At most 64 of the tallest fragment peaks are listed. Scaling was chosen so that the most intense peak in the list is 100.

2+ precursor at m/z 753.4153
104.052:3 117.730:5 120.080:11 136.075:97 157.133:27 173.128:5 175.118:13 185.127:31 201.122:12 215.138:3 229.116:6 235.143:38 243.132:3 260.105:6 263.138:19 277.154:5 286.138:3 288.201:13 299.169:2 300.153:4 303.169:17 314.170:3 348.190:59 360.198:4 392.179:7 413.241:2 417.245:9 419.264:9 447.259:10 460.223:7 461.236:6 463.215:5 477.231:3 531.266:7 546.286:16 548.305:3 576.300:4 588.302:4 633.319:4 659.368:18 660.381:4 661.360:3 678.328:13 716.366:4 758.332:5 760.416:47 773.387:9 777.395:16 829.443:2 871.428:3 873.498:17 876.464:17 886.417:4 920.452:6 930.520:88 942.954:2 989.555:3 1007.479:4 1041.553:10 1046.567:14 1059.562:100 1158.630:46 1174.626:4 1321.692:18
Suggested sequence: ALYVEGLTIEELR, 99%
Modified residues: none | Intensity explained: 79% | Backbone bonds with an ion: 11 of 12 | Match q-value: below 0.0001 | Order not shown by the fragments: A1-L2
Assigned peaks: y9 1059.562, immonium Y 136.075, y8 930.520, b3 348.190, y6 760.416, y10 1158.630, internal YV-CO 235.143, b2 185.127, a2 157.133, internal YV 263.138, y5 659.368, y11 1321.692, y7 873.498, y4 546.286, y1 175.118, y2 288.201, internal VE-CO 201.122, b4 447.259, y9-H2O 1041.553, a4 419.264, y3 417.245, internal YVE 392.179, internal VE 229.116, internal LY 277.154, b5 576.300, internal EGL 300.153, b6 633.319, a5 548.305, internal VEG 286.138, internal LT 215.138, internal IE 243.132, b8-H2O 829.443

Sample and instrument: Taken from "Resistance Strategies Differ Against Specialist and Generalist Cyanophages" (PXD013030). The sample: organism: Synechococcus; treatment: cyanophage infection. Digestion of the proteins employed trypsin. Acquisition details: instrument Q Exactive, fragmentation HCD.